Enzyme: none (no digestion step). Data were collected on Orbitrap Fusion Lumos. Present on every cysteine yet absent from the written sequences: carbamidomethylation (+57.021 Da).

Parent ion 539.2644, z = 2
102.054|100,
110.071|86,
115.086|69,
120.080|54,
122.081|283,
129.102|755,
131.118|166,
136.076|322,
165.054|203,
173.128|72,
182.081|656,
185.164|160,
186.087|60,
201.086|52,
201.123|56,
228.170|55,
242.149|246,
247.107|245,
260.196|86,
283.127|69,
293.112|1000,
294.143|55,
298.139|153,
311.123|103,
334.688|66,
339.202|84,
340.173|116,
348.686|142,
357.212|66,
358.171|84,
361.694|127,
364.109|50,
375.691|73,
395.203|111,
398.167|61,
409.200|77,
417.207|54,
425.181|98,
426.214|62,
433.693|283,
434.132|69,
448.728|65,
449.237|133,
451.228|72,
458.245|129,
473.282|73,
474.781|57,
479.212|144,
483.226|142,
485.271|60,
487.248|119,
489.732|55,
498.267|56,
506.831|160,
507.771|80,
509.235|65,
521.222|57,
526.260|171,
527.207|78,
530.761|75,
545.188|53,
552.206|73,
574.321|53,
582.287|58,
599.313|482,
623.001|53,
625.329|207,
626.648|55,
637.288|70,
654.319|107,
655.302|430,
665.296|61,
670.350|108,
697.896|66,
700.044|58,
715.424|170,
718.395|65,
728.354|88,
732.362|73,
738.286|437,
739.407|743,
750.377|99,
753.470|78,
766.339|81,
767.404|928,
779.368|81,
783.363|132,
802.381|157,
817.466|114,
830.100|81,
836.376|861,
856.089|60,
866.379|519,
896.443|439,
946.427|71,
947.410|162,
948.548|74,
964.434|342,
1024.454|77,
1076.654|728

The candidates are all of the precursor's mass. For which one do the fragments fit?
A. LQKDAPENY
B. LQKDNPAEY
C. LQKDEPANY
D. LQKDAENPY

Pick B, LQKDNPAEY. Matched b and y ions stand at 7 for A, 12 for B, 7 for C and 7 for D.

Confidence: secure, 99%
Fragment assignments: 102.054 is immonium E | 136.076 is immonium Y | 182.081 is y1 | 242.149 is b2 | 293.112 is y2-H2O | 298.139 is int PAE | 311.123 is y2 | 340.173 is b6-NH3^2 | 348.686 is b6^2 | 358.171 is int KDN | 375.691 is b7-NH3^2 | 398.167 is int DNPA | 448.728 is b8^2 | 479.212 is y4 | 485.271 is b4 | 582.287 is b5-NH3 | 599.313 is b5 | 739.407 is a7 | 750.377 is b7-NH3 | 767.404 is b7 | 836.376 is y7 | 896.443 is b8 | 946.427 is y8-H2O | 947.410 is y8-NH3 | 964.434 is y8